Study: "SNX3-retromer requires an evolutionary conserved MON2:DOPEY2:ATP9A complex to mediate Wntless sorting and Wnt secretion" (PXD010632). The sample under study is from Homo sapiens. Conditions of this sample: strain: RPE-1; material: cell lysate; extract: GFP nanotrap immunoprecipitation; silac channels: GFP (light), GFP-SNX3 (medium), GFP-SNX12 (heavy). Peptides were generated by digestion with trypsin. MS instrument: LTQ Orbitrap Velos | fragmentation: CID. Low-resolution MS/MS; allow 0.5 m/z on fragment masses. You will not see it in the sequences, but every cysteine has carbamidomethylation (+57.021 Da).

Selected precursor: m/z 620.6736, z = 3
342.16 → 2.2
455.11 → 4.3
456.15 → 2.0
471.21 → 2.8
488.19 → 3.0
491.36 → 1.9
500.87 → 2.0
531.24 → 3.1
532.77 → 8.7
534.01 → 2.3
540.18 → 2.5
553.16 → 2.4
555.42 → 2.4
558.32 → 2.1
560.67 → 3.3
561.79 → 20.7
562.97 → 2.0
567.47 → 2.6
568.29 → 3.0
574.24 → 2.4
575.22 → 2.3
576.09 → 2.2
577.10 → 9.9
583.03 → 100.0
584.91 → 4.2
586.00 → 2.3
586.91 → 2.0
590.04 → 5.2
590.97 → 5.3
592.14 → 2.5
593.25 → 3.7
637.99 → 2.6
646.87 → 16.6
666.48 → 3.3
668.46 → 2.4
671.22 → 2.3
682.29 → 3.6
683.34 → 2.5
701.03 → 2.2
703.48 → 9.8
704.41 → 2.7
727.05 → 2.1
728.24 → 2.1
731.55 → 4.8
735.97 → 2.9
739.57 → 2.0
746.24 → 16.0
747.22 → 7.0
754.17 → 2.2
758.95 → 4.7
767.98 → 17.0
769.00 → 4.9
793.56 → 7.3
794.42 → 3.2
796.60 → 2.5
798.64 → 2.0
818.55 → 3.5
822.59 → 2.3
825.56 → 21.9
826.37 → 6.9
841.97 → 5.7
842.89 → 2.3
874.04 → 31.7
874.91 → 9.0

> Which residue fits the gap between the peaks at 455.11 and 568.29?
The separation is 113.18, consistent with leucine or isoleucine (L/I) at residue mass 113.08.

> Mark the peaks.
455.11 is b4; 532.77 is y9²⁺; 568.29 is b5; 577.10 is y15-H2O³⁺; 583.03 is y15³⁺; 646.87 is y11²⁺; 682.29 is y6; 703.48 is y12²⁺; 767.98 is y13²⁺; 825.56 is y14²⁺; 874.04 is y15²⁺

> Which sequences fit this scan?
#1 IPDEIIDM[Oxidation]VK[Label:13C(6)15N(2)]EEVVAK[Label:13C(6)15N(2)] (prob. 99%)

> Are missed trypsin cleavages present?
No site was missed.

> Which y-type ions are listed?
y6, y9, y11, y12, y13, y14 and y15.

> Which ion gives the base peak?
For m/z 583.03, the assignment is y15³⁺: the last 15 residues (PDEIIDMVKEEVVAK), charge 3+.